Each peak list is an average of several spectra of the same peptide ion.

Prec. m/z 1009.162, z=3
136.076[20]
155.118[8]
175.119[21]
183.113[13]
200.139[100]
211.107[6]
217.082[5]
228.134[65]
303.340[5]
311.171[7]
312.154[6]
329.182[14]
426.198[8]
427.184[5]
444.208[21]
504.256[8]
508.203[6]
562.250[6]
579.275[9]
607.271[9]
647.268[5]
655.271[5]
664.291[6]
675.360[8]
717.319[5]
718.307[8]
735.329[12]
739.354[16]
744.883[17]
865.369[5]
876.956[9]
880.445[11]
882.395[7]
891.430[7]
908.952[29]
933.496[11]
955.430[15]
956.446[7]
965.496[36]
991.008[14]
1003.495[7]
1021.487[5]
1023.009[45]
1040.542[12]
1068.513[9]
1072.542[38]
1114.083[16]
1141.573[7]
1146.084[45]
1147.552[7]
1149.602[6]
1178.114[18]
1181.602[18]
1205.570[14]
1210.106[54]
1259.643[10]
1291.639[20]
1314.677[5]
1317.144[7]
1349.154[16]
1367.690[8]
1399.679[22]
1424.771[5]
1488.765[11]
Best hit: NLTDYGAFVDLGGVDGLLHITDM(ox)AW(diox)KR [99%]
PTMs: oxidation on M23 and dioxidation on W25
Molecular formula: C134H205N35O43S
Cleavages seen: 17 of 26
Protein match: Small ribosomal subunit protein bS1 (rpsA, P0AG67)
Location: 201-227
Order not shown by the fragments: N1-L2, G13-D15, G16-L18, T21-D22, M23-K26
Fragment matches: 136.076 imm Y, 175.119 y1, 200.139 a2, 211.107 b2-NH3, 217.082 internal TD, 228.134 b2, 311.171 b3-H2O, 312.154 b3-NH3, 329.182 b3, 426.198 b4-H2O, 427.184 b4-NH3, 444.208 b4, 504.256 y3-NH3, 579.275 a5, 607.271 b5, 647.268 b6-NH3, 664.291 b6, 675.360 y5-CH4SO, 717.319 b7-H2O, 718.307 b7-NH3, 735.329 b7, 739.354 y5, 744.883 y12++, 865.369 b8-NH3, 876.956 y16-CH4SO++, 880.445 y15++, 882.395 b8, 891.430 y7-CH4SO, 908.952 y16++, 933.496 y17-CH4SO++, 955.430 y7, 956.446 y7 M+1, 965.496 y17++, 991.008 y18-CH4SO++, 1003.495 prec-NH3+++, 1023.009 y18++, 1040.542 y19-CH4SO++, 1068.513 y8, 1072.542 y19++, 1114.083 y20-CH4SO++, 1141.573 y9-CH4SO, 1146.084 y20++, 1149.602 y21-CH4SO++, 1178.114 y22-CH4SO++, 1181.602 y21++, 1205.570 y9, 1210.106 y22++, 1259.643 y23-CH4SO++, 1291.639 y23++, 1317.144 y24-CH4SO++, 1349.154 y24++, 1367.690 y25-CH4SO++, 1399.679 y25++, 1424.771 y12-CH4SO, 1488.765 y12

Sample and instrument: Sample: Escherichia coli. How were the ions fragmented? By HCD.